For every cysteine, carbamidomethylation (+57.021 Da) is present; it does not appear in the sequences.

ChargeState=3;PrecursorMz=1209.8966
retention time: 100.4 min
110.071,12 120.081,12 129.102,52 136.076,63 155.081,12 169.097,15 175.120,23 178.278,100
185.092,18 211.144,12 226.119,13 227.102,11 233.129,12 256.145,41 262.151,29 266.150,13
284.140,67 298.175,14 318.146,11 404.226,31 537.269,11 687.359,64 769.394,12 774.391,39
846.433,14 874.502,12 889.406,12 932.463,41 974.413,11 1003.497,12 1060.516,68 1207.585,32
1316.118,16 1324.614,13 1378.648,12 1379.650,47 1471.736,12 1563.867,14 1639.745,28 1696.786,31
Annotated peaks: y1 175.120, y2 262.151, y4 404.226, y6 687.359, y7 774.391, y9 932.463, y10 1003.497, y11 1060.516, y12 1207.585, y14 1378.648, int. GP 155.081, int. PA 169.097, int. SP 185.092, int. PL 211.144, int. EP 227.102, int. PW-CO 256.145, int. PPA 266.150, int. PW 284.140, int. PLS 298.175, int. GPY 318.146, Imm-F 120.081, Imm-Y 136.076
Peptide call: SEPWPLSPSPPAPSAASDASGPYGNFGASASPWAASR
Chance of being right: 90%
Formula: C162H231N43O53 | Monoisotopic mass: 3626.6702 Da | Share of listed intensity explained: 60% | Cleavages seen: 10 of 36 | Source protein: LEM domain-containing protein 2 (Lemd2, Q6DVA0) | Location: 91-127 | Protein's organism: Mus musculus | Precursor neutral mass: 3626.668 Da | Order not fixed by the main ion series: S1-Y23, G24-N25, S29-A30, P32-W33

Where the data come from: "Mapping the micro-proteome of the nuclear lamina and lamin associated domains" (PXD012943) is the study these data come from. This sample is of Mus musculus origin. Proximity labelling (BioID with BioSITe peptide enrichment) in mouse fibroblasts maps proteins at the nuclear lamina and lamin-associated domains (LADs). Cells expressing BirA-m6A-tracer with DD-Dam-LMNB1 were grown with or without shield-1 ligand, and compared with LAP2β-BioID and BirA-m6A-tracer-only controls. The peptides come from proteins digested with trypsin. Measured on LTQ Orbitrap (HCD).